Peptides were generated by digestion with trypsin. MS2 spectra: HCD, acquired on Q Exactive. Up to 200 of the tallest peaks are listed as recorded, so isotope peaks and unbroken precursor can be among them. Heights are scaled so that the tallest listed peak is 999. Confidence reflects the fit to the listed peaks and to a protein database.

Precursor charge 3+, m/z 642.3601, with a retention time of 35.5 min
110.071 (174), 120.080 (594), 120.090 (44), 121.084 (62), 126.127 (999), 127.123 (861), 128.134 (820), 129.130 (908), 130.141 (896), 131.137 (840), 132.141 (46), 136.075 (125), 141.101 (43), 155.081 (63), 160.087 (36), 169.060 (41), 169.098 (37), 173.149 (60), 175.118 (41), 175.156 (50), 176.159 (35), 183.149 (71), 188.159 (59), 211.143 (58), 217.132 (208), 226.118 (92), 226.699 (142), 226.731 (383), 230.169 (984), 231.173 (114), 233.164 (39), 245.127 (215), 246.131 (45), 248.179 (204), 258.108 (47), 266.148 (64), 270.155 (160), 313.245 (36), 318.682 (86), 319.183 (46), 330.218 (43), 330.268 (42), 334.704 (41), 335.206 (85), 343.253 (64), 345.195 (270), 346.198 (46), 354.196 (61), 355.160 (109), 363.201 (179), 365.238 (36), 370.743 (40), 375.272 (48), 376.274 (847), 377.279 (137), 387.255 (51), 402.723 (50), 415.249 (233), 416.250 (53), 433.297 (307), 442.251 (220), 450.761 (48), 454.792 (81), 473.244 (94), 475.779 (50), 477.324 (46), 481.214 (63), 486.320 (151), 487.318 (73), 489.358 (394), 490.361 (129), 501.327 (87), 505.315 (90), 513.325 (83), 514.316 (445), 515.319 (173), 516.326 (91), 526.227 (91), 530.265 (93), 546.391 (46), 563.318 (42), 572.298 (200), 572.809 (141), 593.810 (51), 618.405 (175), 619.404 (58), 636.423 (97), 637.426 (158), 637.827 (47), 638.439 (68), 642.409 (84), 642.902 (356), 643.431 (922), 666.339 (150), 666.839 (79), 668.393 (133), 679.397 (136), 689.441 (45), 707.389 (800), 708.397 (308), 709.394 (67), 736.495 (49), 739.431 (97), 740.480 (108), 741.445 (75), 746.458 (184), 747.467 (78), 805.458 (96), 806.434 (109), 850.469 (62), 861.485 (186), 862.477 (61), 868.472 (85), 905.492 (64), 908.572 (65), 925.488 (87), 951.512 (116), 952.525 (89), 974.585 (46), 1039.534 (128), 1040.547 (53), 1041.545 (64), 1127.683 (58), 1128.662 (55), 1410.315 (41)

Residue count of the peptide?
The peptide has 14 residues.

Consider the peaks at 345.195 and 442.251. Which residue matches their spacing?
A gap of 97.056 fits proline (P), residue mass 97.053.

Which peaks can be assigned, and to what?
F immonium (120.080), F immonium 13C (121.084), reporter (126.127), reporter (127.123), reporter (128.134), reporter (129.130), reporter (130.141), reporter (131.137), reporter 13C (132.141), cleaved tag (230.169), cleaved tag 13C (231.173), internal GAE (258.108), internal PPA (266.148), b1+ (345.195), b1+ 13C (346.198), internal PPPA (363.201), y1+ (376.274), y1+ 13C (377.279), b2+ (442.251), internal PFID (473.244), y2+ (489.358), y2+ 13C (490.361), internal PFIDG (530.265), y3+ (618.405), y3+ 13C (619.404), a5+ (679.397), y4+ (689.441), b5+ (707.389), b5+ 13C (708.397), b5+ 13C2 (709.394), y5+ (746.458), y5+ 13C (747.467), y6+ (861.485), y6+ 13C (862.477), b7+ (951.512), b7+ 13C (952.525)

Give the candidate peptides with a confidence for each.
(tmt)-DPPPAPFIDGAELK(tmt)
Conf.: almost certain, 99%